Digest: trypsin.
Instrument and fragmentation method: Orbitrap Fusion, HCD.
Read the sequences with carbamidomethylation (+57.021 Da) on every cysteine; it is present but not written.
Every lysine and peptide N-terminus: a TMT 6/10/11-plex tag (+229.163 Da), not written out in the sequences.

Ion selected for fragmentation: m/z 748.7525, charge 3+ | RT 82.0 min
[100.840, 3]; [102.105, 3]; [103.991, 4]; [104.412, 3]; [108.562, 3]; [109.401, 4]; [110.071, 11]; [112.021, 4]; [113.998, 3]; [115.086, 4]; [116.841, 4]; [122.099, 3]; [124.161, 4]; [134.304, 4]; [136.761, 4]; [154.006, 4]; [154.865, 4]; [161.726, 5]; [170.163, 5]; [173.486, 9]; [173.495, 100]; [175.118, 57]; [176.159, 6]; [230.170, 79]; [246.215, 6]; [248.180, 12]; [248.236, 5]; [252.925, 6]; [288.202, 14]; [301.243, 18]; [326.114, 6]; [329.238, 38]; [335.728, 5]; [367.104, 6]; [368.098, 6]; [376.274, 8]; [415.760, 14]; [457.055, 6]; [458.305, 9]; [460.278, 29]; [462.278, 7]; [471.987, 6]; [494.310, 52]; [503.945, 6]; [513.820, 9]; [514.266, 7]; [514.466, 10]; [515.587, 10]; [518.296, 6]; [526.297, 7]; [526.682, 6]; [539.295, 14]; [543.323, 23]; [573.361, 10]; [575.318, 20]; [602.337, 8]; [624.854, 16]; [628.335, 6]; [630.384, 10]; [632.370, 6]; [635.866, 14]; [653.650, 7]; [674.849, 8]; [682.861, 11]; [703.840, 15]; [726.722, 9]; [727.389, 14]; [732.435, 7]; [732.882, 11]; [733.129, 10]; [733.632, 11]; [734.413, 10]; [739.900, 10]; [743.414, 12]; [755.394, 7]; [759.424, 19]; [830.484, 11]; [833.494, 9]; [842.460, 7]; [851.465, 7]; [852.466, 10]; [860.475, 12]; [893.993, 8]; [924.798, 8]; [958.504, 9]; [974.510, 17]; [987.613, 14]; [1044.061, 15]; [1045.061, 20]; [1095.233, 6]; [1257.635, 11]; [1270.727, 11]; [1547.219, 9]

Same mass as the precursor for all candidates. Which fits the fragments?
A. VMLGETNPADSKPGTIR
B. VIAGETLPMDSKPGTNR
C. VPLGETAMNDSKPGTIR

The answer is VMLGETNPADSKPGTIR, option A. In terms of matched b and y ions, the counts are 18 for A, 3 for B and 9 for C.

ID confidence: 99%
Fragment annotation: tag ion 230.17, y1+ 175.12, y7++ 494.31, b1+ 329.24, b2+ 460.28, y5+ 543.32, b5+ 759.42, a1+ 301.24, b7+ 974.51, y10++ 635.87, y2+ 288.20, y7+ 987.61, y12++ 743.41, b6+ 860.48, b10+ 1257.64, y10+ 1270.73, y12-H2O++ 734.41, b3+ 573.36, b4+ 630.38, y16++ 958.50, b12++ 851.47, y5-NH3+ 526.30, b6-H2O+ 842.46